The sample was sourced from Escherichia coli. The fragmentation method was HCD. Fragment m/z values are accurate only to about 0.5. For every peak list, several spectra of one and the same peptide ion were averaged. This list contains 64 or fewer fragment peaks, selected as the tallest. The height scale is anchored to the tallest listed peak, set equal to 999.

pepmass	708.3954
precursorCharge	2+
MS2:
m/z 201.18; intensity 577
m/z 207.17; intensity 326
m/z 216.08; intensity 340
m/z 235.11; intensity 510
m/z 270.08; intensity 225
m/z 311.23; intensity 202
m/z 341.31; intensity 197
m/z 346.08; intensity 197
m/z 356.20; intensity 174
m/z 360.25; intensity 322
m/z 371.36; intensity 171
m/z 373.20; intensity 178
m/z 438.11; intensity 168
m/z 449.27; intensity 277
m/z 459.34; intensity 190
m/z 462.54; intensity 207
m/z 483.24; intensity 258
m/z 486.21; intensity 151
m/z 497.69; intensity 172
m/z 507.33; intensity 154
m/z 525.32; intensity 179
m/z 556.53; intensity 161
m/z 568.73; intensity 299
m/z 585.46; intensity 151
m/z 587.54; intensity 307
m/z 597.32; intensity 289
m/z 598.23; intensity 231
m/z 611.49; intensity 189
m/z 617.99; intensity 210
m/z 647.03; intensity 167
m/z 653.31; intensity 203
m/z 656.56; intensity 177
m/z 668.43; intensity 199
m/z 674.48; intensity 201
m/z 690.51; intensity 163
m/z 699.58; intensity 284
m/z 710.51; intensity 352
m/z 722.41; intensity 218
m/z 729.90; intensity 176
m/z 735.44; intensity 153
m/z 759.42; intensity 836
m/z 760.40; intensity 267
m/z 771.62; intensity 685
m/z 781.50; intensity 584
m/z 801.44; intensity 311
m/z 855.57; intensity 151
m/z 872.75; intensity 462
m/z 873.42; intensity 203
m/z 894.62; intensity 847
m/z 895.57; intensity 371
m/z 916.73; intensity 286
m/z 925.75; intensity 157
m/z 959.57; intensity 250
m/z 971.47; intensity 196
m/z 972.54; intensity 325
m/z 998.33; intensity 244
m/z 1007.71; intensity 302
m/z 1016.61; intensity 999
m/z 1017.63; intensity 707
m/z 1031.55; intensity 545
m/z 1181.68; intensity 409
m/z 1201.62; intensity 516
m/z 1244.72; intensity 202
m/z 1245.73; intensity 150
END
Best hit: YASSILAL[+6.0201]NATTGK (highly likely)
Modified residues: a heavy SILAC label on L8
Theoretical neutral mass: 1414.7763 Da
Matched intensity: 22%
Backbone bonds with an ion: 5 of 13
Protein match: Quinoprotein glucose dehydrogenase (gcd, P15877)
Species: Escherichia coli
Labelled peaks:
* 207.17 = a2+
* 235.11 = b2+
* 459.34 = y5-H2O+
* 699.58 = p-H2O++
* 710.51 = y7+
* 781.50 = y8+
* 894.62 = y9+
* 895.57 = y9+ 13C
* 1007.71 = y10+
* 1181.68 = y12+